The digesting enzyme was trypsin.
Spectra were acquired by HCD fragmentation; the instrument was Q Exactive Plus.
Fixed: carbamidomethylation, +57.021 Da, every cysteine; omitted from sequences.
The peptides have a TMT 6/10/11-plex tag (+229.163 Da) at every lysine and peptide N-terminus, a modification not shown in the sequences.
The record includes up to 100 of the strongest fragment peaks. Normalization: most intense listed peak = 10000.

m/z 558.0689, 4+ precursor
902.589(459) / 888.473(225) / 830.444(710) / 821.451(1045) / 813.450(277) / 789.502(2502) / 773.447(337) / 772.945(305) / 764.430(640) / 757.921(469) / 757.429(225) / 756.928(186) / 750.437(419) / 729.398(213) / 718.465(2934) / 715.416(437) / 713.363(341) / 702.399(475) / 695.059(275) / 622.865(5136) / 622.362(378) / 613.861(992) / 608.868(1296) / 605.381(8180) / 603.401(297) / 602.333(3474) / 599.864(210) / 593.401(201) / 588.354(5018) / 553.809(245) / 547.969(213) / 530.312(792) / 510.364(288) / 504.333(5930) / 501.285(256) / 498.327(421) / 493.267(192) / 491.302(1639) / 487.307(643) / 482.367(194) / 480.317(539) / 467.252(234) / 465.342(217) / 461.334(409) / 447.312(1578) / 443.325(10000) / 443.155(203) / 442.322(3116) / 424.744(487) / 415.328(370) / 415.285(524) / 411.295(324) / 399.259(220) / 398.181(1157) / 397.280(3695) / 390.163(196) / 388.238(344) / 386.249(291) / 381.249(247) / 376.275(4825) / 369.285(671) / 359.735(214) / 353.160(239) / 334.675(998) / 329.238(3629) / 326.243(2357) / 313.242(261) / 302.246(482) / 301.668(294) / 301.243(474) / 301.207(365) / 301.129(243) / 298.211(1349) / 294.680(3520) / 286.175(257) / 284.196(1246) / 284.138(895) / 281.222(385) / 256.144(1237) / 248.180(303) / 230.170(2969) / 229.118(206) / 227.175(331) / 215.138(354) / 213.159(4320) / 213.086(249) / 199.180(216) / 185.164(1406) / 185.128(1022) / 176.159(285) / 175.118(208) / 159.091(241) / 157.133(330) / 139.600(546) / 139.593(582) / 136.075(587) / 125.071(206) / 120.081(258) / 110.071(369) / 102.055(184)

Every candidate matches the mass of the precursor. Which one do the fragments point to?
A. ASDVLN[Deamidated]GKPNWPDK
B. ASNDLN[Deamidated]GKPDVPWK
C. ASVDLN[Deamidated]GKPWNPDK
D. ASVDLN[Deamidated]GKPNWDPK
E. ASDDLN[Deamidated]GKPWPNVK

C.

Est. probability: 99%
Peak identities: 159.091 = imm W; 230.170 = intact tag; 294.680 = y3²⁺; 301.207 = b1; 376.275 = y1; 388.238 = b2; 398.181 = internal PWN; 487.307 = b3; 491.302 = y2; 493.267 = y6²⁺; 530.312 = internal N[Deamidated]GK; 553.809 = p-NH3⁴⁺; 588.354 = y3; 602.333 = b4; 613.861 = b8-H2O²⁺; 622.865 = b8²⁺; 702.399 = y4; 715.416 = b5; 757.921 = y9²⁺; 764.430 = b10²⁺; 821.451 = b11²⁺; 830.444 = b6; 888.473 = y5